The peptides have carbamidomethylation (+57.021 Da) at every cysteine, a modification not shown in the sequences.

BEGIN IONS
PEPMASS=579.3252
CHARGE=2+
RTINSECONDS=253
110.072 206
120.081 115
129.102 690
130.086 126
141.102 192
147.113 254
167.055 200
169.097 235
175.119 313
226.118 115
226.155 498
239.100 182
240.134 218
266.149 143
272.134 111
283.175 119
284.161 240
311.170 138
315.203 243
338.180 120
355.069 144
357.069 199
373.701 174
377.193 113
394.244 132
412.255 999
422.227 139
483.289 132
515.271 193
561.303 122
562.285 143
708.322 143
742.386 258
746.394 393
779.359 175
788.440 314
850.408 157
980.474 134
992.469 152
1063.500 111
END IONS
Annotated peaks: {"147.113": "y1", "315.203": "y3", "412.255": "y4", "483.289": "y5", "788.440": "y8", "338.180": "b7 2+", "746.394": "b8", "373.701": "b8 2+", "422.227": "b9 2+", "129.102": "y1-H2O", "130.086": "y1-NH3", "394.244": "y4-H2O", "266.149": "internal APP", "283.175": "internal GPK", "377.193": "internal PAHA", "110.072": "immonium H"}
What it could be:
  SGPKPAHAPPAK - highly likely, 90%
Modifications: none | Elemental formula: C52H84N16O14 | Monoisotopic mass: 1156.6353 Da | Precursor mass error: +0.5 ppm | Intensity explained: 49% | Bonds covered: 5 of 11 | From protein: Kringle domain-containing protein (CHLRE_05g240900v5, A0A2K3DT71) | Residues whose order the peaks leave open: S1-K4, P5-H7, P10-A11

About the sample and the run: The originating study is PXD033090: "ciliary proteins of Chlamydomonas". Organism: Chlamydomonas reinhardtii. Recorded for this sample: strain: 21gr (CC-1690, mt+); genotype: wild type; material: cilia. Cleavage enzyme: trypsin. Which instrument and fragmentation? Q Exactive HF and HCD.